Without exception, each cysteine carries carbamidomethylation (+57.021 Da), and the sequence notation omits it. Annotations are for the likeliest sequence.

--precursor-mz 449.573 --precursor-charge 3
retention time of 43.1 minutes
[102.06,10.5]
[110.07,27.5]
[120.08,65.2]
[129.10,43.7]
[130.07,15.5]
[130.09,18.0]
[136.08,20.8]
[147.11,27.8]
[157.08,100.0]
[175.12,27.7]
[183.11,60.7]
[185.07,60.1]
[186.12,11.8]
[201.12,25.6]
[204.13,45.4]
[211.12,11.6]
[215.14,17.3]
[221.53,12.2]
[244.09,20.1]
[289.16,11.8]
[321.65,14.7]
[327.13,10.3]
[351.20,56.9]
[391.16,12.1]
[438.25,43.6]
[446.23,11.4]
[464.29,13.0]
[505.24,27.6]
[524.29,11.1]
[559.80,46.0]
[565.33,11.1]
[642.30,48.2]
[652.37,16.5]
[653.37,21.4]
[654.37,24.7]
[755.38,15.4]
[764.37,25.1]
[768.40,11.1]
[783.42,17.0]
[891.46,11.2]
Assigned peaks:
147.11: y1+ +K
204.13: y2+ +G
351.20: y3+ +F
464.29: y4+ +I
565.33: y5+ +T
891.46: y9+
446.23: y9++
524.29: y10++ +R
559.80: y11++ +A
129.10: y1-H2O+
130.09: y1-NH3+
186.12: y2-H2O+
438.25: b4-H2O+
764.37: b8-H2O+
102.06: a1+
201.12: a2+
327.13: int(PGGD)
120.08: imm. F
ID: Q(+0.98)VARPGGDTIFGK
Confidence: very strong, 99%
Protein: Adenosine 5'-monophosphoramidase HINT1 (HINT1, P49773); Taxon: Homo sapiens; Stretches of unproven order: Q1-V2, P5-D8

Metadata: The sample is from Homo sapiens. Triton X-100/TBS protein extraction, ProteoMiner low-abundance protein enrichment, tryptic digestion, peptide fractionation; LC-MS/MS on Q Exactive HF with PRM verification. Sample details: material: bladder tissue; method: LC-MS/MS, Q Exactive HF. Which fragmentation method? HCD.